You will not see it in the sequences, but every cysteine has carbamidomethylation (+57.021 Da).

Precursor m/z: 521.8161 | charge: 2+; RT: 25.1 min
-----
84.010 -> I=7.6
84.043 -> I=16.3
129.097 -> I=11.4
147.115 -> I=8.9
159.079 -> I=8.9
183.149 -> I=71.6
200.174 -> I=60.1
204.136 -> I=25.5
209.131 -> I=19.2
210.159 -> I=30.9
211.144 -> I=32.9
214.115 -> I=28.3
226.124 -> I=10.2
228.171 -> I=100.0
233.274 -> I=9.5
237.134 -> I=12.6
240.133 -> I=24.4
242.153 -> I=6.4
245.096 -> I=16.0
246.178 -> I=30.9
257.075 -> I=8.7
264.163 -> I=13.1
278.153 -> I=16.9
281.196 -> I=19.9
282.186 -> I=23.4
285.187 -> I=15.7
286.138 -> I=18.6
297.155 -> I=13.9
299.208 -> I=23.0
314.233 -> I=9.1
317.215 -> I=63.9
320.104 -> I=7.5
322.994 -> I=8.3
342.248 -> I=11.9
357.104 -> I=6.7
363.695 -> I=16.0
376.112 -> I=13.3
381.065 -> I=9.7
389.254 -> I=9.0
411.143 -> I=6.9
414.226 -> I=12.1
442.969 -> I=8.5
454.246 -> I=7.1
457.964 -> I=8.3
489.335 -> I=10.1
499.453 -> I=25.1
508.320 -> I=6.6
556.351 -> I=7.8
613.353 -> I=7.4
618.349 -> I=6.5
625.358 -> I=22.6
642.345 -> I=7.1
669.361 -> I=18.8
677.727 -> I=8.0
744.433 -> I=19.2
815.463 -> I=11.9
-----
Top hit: KVAAALGDAVK
Conf.: 0.95
Lower-ranked matches: n/a
Modifications: none; Theoretical neutral mass: 1041.6182 Da; Bond coverage: 5 of 10; From protein: Hemoglobin subunit alpha (HBZ, A0A2I2UT27); Position in protein: 62-72; Species: Felis catus; Observed mass: 1041.618 Da; Termini: one end was not made by the enzyme
Assignments: 147.115 = y1, 200.174 = a2, 210.159 = b2-H2O, 211.144 = b2-NH3, 228.171 = b2, 246.178 = y2, 281.196 = b3-H2O, 282.186 = b3-NH3, 286.138 = LGD internal, 299.208 = b3, 317.215 = y3, 744.433 = y8, 815.463 = y9

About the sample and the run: Conditions of this sample: extract: tryptic peptide digest. The protease used was trypsin. Mass spectrometer used: timsTOF HT.